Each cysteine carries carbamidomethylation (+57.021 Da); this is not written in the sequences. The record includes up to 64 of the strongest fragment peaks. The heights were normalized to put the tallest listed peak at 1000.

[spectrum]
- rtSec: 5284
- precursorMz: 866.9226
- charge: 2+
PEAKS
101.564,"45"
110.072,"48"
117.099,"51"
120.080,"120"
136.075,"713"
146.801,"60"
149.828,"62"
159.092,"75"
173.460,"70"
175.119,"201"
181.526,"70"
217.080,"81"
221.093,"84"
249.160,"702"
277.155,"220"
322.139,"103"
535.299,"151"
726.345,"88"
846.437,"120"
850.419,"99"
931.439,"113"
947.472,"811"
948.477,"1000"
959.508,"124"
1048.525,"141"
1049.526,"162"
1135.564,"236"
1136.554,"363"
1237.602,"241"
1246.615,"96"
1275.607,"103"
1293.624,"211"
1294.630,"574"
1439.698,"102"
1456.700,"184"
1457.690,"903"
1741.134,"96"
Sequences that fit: {"YIYGTSTPWENFVR": "almost certain, 99%"}
PTMs: none
Precursor error: +2.9 ppm
Share of listed intensity explained: 50%
Bonds covered: 8 of 13
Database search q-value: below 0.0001
From protein: Cysteine repeat modular protein B (TGRH88_015880, A0A7J6KC99)
Position in protein: 6694-6707
Protein's organism: Toxoplasma gondii
Measured neutral mass: 1731.831 Da
Residues the ladder does not order: Y1-I2, G4-T5, W9-E10, N11-V13
Fragment matches:
mz,ion
175.119,y(1)
535.299,y(4)
850.419,y(6)
947.472,y(7)
1048.525,y(8)
1135.564,y(9)
1293.624,y(11)
1456.700,y(12)
277.155,b(2)
1275.607,y(11)-H2O
249.160,a(2)
221.093,internal-YG
322.139,internal-YGT
120.080,imm. F
136.075,imm. Y
159.092,imm. W
1049.526,y(8) isotope

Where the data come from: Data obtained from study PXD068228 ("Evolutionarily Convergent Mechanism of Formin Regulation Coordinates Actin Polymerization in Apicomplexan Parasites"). The specimen is from Toxoplasma gondii ME49. The sample: strain: ME49; extract: in-gel tryptic digest. The peptides come from proteins digested with trypsin. The mass spectrometer was Orbitrap Eclipse.